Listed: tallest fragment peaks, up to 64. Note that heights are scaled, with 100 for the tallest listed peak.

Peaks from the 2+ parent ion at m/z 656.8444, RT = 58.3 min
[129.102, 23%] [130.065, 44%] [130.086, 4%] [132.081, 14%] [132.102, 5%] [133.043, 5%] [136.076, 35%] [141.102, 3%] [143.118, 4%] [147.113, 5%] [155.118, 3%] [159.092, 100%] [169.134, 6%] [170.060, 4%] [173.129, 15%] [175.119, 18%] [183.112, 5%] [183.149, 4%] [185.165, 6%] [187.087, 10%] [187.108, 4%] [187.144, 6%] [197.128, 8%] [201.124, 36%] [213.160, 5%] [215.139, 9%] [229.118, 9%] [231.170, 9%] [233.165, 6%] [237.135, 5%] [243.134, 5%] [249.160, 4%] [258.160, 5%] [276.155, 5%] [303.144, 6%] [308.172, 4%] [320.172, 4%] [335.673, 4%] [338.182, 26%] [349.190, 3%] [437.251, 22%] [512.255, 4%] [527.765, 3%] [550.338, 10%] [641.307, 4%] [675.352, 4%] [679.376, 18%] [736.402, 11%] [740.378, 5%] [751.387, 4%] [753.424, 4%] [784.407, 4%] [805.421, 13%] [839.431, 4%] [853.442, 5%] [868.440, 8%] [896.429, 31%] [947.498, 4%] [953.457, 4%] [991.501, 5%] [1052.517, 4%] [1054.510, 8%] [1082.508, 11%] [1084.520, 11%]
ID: SLHVLEGC[+57.0215]WVL (prob. 99%)
Modified residues: carbamidomethylation on C8 | Elemental formula: C60H93N15O16S | Theoretical neutral mass: 1311.6645 Da | Precursor mass error: +7.4 ppm | Explained intensity: 51% | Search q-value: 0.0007 | Observed mass: 1311.674 Da
Fragment annotation: y1 (132.102), y2 (231.170), b2 (201.124), b3 (338.182), b4 (437.251), b5 (550.338), b6 (679.376), b7 (736.402), b8 (896.429), b9 (1082.508), y2-H2O (213.160), b2-H2O (183.112), b3-H2O (320.172), a2 (173.129), a8 (868.440), a9 (1054.510), int. LE-CO (215.139), int. HV (237.135), int. LE (243.134), imm C(cam) (133.043), imm W (159.092)

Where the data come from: Biological source: Homo sapiens. Sample conditions: material: lens fiber cells; extract: urea-insoluble fraction; lens region: outer nucleus. The sample was digested using trypsin. Which instrument and fragmentation? Q Exactive and HCD.